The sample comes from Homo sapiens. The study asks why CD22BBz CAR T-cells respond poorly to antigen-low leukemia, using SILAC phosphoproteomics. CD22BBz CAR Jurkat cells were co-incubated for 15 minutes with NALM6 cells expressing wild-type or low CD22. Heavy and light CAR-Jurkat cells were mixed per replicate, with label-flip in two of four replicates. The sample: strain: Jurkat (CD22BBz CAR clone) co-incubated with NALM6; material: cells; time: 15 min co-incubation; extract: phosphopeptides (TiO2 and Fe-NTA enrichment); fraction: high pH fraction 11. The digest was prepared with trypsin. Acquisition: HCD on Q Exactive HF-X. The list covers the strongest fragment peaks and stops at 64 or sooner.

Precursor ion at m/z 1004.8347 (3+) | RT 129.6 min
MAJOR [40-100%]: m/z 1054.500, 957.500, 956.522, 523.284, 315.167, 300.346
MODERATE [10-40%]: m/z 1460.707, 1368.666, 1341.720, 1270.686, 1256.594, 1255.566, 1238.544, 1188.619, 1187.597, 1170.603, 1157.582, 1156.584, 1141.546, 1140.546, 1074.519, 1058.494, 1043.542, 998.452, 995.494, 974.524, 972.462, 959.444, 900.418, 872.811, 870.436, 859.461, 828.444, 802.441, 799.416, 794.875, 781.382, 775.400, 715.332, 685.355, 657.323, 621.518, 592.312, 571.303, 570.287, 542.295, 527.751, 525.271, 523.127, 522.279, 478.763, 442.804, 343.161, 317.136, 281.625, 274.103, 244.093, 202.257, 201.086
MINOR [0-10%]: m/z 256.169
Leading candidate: DAGVGGLTQAGFLSGELALNSPGPLS(ph)PSGMK(+4)
Estimated probability: 0.99
Mods: phosphorylation on S26 and a SILAC label on K31
Molecular formula: C127H203[2H]4N34O46PS
Calculated monoisotopic mass: 3011.4613 Da
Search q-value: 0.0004
Organism: Homo sapiens
Observed mass: 3011.482 Da
Residues the ladder does not order: D1-G3, G5-L7, T8-A10, G11-F12, S14-E16, L17-A18, N20-S21, P22-G23, P24-S26, P27-K31
Annotation:
b3	244.093
int(SGE)	274.103
a4	315.167
b4	343.161
y10-H3PO4 2+	478.763
y11-H3PO4 2+	522.279
y5	523.284
y10 2+	527.751
a7	542.295
b7	570.287
y6-H3PO4	592.312
b9-H2O	781.382
y8-H3PO4	802.441
y9-H3PO4	859.461
b10	870.436
y8	900.418
y10-H3PO4	956.522
y11-H3PO4	1043.542
y10	1054.500
b12	1074.519
y12-H3PO4	1157.582
b13	1187.597
y12-NH3	1238.544
y12	1255.566
y13-H3PO4	1270.686
y14-H3PO4	1341.720
y13	1368.666
b16	1460.707